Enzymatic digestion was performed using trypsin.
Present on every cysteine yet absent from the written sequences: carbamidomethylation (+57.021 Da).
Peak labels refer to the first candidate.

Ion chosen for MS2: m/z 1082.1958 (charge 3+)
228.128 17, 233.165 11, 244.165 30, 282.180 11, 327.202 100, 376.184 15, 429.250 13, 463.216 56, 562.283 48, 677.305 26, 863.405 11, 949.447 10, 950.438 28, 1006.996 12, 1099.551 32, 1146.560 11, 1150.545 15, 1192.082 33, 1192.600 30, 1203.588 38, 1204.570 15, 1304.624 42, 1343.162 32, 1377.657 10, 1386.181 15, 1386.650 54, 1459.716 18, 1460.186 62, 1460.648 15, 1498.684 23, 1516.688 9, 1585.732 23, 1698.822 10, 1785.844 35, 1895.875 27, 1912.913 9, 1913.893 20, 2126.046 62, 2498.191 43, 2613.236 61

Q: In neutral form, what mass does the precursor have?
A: Computed: 3243.566 Da. Method: (m/z − 1.00728) × 3.

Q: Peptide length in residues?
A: It has 32 residues.

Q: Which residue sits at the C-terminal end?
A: K, that is, lysine.

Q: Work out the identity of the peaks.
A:
m/z 376.184: y4
m/z 463.216: y5 +S
m/z 562.283: y6 +V
m/z 677.305: y7 +D
m/z 863.405: y9 +SV
m/z 950.438: y10 +S
m/z 1146.560: y12 +PV
m/z 1203.588: y13 +G
m/z 1304.624: y14 +T
m/z 1498.684: y16 +GH
m/z 1585.732: y17 +S
m/z 1698.822: y18 +L
m/z 1785.844: y19 +S
m/z 1913.893: y20 +Q
m/z 1006.996: y21^2 +V
m/z 2126.046: y22 +L
m/z 1192.082: y24^2 +WA
m/z 2498.191: y25 +D
m/z 2613.236: y26 +D
m/z 1386.181: y28^2 +SA
m/z 327.202: b3 +VNI
m/z 1459.716: b13
m/z 1895.875: y20-18
m/z 1377.657: y28-17^2

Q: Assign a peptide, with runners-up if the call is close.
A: VNIFSADDWALVQSLSGHTGPVSSVDVSGDGK - 0.99